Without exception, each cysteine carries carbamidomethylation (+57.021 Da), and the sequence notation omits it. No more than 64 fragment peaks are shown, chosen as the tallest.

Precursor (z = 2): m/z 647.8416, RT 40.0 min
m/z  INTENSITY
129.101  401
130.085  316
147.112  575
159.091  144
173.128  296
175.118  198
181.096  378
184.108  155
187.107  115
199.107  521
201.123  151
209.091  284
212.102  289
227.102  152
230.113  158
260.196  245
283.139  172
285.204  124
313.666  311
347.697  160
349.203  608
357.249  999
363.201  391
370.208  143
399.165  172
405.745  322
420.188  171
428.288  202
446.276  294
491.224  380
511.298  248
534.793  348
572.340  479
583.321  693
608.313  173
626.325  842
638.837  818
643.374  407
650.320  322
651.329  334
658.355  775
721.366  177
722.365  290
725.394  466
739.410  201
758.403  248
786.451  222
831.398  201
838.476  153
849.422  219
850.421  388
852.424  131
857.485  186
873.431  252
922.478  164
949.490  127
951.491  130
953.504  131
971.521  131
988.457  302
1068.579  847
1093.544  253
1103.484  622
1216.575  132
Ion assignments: 147.112 y1; 260.196 y2; 446.276 y3; 658.355 y5; 786.451 y6; 857.485 y7; 971.521 y8; 1068.579 y9; 534.793 y9++; 583.321 y10++; 227.102 b2; 129.101 y1-H2O; 130.085 y1-NH3; 209.091 b2-H2O; 420.188 b4-H2O; 491.224 b5-H2O; 831.398 b8-H2O; 199.107 a2; 638.837 precursor-H2O++; 283.139 internal PNA; 399.165 internal PDW; 159.091 W immonium
ID: EPPNAKPDWLK
Estimated confidence: near certain, 99%
Modifications: none
Calculated mass: 1293.6717 Da
Precursor mass error: -2.4 ppm
Explained intensity: 40%
Bond coverage: 9 of 10
Residues the ladder does not order: P7-D8

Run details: Sample from Homo sapiens. Sample conditions: material: retinal pigment epithelium, organelle-enriched fraction; clinical group: early AMD (Minnesota Grading System stage 2). Peptides were produced with trypsin as the protease. Which instrument? Orbitrap Fusion Lumos.